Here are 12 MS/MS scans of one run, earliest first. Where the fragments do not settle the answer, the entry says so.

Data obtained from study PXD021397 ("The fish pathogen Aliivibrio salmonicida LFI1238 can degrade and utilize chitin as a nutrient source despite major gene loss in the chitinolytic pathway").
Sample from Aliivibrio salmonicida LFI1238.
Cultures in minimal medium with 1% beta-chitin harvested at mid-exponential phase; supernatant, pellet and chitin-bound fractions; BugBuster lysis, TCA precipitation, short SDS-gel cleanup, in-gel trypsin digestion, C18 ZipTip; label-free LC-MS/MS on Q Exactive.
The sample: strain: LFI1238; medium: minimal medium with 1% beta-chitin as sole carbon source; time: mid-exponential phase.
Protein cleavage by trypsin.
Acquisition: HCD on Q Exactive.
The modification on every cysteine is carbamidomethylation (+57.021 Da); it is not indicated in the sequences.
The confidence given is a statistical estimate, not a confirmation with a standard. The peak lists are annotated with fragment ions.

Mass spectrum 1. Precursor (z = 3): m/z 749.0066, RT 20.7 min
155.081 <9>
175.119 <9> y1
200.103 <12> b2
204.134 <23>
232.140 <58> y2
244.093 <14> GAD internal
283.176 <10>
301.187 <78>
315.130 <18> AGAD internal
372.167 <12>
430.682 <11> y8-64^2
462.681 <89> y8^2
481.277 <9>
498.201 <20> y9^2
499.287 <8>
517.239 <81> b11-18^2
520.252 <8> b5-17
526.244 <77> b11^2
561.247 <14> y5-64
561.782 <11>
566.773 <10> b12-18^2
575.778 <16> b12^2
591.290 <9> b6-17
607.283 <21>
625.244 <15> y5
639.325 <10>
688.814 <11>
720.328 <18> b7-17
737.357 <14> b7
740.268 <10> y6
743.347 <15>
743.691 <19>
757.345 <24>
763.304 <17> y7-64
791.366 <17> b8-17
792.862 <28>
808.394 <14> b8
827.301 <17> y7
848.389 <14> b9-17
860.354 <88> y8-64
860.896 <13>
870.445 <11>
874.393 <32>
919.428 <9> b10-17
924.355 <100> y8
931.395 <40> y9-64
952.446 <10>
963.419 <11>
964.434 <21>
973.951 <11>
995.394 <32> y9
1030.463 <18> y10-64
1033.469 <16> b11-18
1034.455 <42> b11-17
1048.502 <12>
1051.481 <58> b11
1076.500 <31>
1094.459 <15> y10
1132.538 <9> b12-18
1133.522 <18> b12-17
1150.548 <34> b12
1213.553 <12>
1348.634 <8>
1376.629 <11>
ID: QALSHAEAGADVVAPSDMM(+15.99)DGR isolated at M+1
Match confidence: toss-up, 55%
Close rivals: QALSHAEAGADVVAPSDM(+15.99)MDGR isolated at M+1 (toss-up, 45%)
The doubt is over which residue is modified.
Taxon: Aliivibrio salmonicida
Measured neutral mass: 2243.998 Da (M+1 peak)

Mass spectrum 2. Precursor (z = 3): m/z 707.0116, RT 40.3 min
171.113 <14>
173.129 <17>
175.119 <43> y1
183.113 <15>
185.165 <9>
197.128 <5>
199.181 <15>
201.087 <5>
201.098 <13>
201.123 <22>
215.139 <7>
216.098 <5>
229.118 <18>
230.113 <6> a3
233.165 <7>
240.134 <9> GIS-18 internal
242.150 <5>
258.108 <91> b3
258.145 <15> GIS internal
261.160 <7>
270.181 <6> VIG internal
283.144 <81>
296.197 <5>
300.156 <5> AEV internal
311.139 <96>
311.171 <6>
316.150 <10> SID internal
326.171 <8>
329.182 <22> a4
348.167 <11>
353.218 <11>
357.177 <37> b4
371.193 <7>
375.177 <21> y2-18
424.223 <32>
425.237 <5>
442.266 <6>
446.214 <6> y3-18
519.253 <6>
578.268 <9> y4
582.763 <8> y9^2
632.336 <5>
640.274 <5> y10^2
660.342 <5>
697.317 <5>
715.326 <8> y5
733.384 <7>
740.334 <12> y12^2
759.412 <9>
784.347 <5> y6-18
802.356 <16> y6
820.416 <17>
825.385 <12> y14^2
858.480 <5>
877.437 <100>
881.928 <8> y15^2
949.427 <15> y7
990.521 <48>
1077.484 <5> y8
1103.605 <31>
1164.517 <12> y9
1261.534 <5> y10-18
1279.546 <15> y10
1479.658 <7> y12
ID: GAEVIGISIDSQFSHNAW(+31.99)R
Match confidence: very likely, 85%
Precursor mass error: -0.0 ppm
Intensity explained: 38%
Taxon: Aliivibrio salmonicida
Measured neutral mass: 2118.013 Da

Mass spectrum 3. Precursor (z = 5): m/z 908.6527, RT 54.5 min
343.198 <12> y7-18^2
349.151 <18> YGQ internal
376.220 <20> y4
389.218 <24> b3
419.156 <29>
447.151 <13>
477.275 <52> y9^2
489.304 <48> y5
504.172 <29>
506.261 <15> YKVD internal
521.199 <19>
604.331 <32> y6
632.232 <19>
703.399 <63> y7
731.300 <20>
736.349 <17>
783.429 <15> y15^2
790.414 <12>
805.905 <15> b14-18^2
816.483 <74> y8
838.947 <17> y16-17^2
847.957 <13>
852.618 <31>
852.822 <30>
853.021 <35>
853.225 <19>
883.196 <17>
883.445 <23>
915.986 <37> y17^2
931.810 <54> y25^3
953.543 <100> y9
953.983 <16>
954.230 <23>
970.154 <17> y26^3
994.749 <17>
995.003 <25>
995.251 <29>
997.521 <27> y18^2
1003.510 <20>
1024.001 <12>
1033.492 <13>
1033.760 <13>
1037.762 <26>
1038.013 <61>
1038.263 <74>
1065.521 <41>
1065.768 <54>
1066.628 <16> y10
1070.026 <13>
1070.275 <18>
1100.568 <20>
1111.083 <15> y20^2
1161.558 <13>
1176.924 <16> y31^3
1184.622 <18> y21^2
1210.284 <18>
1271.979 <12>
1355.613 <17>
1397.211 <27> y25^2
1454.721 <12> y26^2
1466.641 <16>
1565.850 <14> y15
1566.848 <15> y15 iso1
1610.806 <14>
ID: LFQGDYGQVTEYKVDPAEQFNLYHQAGANWLHLVDLTGAK isolated at M+3
Match confidence: very likely, 85%
Intensity explained: 46%
Taxon: Aliivibrio salmonicida
Measured neutral mass: 4538.227 Da (M+3 peak)

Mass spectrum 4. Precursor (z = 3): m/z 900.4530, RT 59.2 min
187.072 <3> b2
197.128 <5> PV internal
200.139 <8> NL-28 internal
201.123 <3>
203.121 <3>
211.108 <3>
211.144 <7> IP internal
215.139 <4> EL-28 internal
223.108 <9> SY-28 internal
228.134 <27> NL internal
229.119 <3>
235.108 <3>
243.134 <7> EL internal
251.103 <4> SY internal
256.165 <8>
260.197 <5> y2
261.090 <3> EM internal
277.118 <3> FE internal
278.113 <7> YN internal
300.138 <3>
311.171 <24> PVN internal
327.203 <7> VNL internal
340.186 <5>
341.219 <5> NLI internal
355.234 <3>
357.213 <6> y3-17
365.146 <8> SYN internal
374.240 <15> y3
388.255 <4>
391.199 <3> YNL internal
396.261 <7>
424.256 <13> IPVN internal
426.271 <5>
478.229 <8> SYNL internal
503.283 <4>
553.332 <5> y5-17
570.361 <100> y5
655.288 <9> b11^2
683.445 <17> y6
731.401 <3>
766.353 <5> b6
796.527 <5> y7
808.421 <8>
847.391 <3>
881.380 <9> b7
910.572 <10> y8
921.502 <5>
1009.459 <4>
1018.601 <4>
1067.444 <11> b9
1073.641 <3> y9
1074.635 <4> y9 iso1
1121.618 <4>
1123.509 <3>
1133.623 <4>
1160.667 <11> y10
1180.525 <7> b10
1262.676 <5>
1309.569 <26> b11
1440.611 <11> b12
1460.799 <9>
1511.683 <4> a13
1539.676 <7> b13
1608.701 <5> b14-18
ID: ADFEFRN(+0.98)GELEMVSYNLIPVNLK
Match confidence: near certain, 98%
Precursor mass error: +2.2 ppm
Intensity explained: 80%
Taxon: Aliivibrio salmonicida
Measured neutral mass: 2698.337 Da

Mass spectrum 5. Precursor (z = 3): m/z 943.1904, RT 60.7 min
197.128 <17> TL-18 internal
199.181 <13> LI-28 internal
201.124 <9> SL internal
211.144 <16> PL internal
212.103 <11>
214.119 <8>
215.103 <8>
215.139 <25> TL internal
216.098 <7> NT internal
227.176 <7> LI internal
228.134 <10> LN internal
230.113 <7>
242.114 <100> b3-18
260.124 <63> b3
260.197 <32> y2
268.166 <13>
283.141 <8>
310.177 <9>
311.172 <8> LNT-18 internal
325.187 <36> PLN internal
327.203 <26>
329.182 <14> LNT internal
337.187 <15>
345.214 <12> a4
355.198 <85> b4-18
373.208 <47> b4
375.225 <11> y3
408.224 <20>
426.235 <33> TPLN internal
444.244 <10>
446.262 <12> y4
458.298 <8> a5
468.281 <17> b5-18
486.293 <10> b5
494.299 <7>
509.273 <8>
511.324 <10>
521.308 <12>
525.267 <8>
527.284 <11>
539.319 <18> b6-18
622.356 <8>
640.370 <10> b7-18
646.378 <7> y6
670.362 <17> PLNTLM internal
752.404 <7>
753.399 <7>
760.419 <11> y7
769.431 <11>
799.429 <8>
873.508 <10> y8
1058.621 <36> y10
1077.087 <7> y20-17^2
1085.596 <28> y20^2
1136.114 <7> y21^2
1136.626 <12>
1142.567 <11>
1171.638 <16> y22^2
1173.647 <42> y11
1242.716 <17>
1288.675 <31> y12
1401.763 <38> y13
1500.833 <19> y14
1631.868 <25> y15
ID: SATLIATPLNTLMVLDN(+0.98)GKINSLADLK
Match confidence: near certain, 99%
Precursor mass error: +2.9 ppm
Intensity explained: 77%
Taxon: Aliivibrio salmonicida
Measured neutral mass: 2826.549 Da

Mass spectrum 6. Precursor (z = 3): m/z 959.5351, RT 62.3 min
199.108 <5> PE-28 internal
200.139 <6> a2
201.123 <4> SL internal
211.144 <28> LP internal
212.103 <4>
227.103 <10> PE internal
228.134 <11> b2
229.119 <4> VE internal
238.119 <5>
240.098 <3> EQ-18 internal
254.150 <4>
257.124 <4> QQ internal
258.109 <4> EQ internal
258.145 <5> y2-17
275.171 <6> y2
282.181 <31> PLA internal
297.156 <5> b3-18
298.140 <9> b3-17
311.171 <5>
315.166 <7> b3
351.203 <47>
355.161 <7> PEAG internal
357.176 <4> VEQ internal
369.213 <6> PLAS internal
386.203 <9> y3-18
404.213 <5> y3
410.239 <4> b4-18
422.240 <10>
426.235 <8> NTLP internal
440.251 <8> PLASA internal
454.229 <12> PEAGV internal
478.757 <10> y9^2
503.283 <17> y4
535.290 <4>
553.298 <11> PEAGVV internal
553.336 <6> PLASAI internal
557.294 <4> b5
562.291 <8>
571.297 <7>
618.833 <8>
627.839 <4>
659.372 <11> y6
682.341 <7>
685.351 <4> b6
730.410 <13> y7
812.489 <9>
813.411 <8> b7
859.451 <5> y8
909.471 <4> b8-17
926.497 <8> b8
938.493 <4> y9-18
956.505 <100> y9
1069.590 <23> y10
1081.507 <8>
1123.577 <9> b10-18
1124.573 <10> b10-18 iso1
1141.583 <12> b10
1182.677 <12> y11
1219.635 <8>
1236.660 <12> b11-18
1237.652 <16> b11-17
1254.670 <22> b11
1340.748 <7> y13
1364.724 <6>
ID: LNSLEQQINTLPLASAILPEAGVVEQK isolated at M+1
Match confidence: near certain, 99%
Intensity explained: 79%
Taxon: Aliivibrio salmonicida
Measured neutral mass: 2875.583 Da (M+1 peak)

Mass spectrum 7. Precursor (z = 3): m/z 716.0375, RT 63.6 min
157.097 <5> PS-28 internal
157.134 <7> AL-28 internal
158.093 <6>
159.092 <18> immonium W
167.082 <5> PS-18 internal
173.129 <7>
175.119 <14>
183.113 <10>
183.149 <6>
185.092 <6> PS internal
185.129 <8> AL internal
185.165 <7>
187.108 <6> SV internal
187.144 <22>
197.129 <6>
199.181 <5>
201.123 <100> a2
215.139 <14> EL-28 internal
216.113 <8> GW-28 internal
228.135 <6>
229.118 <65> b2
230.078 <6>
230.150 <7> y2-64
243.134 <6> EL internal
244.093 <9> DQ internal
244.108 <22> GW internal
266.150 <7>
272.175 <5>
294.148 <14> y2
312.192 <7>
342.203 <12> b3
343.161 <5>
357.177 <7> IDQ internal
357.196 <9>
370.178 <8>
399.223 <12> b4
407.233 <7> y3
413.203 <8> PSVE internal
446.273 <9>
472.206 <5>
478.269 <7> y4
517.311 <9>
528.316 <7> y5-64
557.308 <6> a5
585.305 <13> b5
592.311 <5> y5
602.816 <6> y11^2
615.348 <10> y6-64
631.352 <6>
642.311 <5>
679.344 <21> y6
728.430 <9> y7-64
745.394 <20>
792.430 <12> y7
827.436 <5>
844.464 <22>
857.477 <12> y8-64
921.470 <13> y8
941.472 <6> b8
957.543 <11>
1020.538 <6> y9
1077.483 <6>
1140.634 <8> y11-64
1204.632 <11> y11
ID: DIIGWIDQPSVELSNALM(+15.99)K isolated at M+1
Match confidence: near certain, 99%
Intensity explained: 68%
Taxon: Aliivibrio salmonicida
Measured neutral mass: 2145.091 Da (M+1 peak)

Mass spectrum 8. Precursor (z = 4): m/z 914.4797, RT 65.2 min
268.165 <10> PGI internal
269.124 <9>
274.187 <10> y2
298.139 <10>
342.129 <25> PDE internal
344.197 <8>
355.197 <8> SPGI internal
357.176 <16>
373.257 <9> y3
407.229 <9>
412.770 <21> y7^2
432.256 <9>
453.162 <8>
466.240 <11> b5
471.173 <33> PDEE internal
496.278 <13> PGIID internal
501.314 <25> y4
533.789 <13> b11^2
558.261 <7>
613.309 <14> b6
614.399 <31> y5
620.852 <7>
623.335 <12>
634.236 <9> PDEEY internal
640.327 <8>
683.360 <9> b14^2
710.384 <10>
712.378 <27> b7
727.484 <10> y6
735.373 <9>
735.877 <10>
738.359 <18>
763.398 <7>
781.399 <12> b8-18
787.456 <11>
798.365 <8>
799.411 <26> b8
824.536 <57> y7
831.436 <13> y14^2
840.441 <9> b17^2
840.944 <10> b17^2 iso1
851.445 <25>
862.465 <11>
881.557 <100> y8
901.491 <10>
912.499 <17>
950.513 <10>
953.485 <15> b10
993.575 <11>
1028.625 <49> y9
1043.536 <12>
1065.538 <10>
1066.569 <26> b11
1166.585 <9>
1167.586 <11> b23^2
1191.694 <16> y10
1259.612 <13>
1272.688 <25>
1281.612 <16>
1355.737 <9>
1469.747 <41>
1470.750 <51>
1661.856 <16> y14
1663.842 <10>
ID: SLGHAFVSPGIIDATNVAELPDEEYFGPLLQVVR isolated at M+1
Match confidence: near certain, 99%
Intensity explained: 58%
Taxon: Aliivibrio salmonicida
Measured neutral mass: 3653.890 Da (M+1 peak)

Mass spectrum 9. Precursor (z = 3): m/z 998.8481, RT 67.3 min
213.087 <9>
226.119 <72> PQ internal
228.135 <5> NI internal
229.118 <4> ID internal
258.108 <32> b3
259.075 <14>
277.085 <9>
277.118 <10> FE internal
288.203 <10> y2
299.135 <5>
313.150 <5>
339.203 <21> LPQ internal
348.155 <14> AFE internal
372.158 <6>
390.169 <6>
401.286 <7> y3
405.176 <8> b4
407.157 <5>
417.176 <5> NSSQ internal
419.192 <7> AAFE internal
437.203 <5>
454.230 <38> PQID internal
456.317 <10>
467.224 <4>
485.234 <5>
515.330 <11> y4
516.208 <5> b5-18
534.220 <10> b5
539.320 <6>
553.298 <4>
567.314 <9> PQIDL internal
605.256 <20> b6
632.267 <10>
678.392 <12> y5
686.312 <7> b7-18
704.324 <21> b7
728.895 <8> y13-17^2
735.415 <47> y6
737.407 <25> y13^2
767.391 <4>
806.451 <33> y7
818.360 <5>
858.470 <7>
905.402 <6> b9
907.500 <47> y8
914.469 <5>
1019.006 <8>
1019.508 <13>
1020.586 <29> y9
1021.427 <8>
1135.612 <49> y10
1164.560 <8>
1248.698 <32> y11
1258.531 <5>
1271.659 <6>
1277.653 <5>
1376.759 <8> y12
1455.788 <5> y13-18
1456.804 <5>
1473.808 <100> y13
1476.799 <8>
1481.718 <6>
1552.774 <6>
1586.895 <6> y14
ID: DAAFEAVNSSQSSLLPQIDLTAGYNILR isolated at M+1
Match confidence: near certain, 98%
Intensity explained: 78%
Taxon: Aliivibrio salmonicida
Measured neutral mass: 2993.522 Da (M+1 peak)

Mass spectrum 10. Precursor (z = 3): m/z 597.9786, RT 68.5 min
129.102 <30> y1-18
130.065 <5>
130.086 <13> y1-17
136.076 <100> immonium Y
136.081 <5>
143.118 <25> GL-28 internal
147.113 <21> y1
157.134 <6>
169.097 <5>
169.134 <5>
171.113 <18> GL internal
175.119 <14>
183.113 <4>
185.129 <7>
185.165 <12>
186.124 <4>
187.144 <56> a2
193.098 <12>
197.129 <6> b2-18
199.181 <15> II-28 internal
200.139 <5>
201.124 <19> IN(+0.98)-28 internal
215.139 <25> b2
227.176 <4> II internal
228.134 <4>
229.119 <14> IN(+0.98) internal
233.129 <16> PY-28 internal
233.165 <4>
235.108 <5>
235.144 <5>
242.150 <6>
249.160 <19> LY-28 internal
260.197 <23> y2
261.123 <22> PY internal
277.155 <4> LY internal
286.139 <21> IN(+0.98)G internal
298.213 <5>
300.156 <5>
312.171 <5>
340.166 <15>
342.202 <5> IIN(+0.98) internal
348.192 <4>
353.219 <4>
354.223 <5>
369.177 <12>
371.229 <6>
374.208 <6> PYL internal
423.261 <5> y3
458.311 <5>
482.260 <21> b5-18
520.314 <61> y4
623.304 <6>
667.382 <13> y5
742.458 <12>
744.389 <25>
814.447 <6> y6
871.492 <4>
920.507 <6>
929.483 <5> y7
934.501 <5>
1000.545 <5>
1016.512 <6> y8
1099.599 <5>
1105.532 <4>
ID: TIIN(+0.98)GLYSDFFPYLK
Match confidence: very likely, 90%
Precursor mass error: +0.5 ppm
Intensity explained: 70%
Taxon: Aliivibrio salmonicida
Measured neutral mass: 1790.914 Da

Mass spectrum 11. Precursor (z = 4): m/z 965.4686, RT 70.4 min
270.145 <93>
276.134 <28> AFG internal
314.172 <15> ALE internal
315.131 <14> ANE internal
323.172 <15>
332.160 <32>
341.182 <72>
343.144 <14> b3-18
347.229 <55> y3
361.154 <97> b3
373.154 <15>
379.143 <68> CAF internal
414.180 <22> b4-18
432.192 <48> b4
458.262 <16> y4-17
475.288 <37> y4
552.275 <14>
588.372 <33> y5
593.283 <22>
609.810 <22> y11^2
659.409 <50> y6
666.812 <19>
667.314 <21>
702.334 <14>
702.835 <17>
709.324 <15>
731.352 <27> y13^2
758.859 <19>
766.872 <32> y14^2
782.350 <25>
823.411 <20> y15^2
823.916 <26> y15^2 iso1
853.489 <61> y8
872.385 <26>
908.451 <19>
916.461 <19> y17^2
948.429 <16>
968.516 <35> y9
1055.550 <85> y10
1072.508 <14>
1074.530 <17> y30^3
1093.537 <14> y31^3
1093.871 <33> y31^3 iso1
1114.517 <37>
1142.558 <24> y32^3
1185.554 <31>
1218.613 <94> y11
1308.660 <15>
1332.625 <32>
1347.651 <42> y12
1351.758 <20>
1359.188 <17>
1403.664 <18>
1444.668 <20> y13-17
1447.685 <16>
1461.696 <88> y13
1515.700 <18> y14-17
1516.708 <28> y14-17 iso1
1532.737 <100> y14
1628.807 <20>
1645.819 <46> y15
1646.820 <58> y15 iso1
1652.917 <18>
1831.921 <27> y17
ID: SLCAFGGYDAVTHALEAYVSVLANEYSDGHALQSLK isolated at M+2
Match confidence: very likely, 90%
Intensity explained: 67%
Taxon: Aliivibrio salmonicida
Measured neutral mass: 3857.845 Da (M+2 peak)

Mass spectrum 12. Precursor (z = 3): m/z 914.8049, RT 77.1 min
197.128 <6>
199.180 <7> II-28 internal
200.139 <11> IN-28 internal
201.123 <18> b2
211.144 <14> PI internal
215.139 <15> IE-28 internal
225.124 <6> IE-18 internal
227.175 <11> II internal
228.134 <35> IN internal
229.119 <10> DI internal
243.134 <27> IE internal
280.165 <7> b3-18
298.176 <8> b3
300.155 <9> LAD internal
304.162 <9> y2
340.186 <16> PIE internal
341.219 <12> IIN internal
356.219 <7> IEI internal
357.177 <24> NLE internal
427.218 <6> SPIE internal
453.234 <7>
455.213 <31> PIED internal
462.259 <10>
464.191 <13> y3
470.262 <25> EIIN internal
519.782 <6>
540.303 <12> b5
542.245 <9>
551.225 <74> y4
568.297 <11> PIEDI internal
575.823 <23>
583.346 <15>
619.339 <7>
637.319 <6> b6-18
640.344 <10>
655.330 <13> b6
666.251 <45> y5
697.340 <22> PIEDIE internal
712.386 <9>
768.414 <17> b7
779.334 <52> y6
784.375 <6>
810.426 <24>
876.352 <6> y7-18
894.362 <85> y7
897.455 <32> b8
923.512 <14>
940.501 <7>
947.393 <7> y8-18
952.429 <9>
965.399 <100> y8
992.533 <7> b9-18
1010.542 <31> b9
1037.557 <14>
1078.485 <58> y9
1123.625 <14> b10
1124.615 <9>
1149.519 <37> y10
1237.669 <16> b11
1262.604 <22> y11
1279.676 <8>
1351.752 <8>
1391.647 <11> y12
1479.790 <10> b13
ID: ISPIEDIEIINLELALADLDSCER isolated at M+1
Match confidence: near certain, 99%
Intensity explained: 83%
Taxon: Aliivibrio salmonicida
Measured neutral mass: 2741.393 Da (M+1 peak)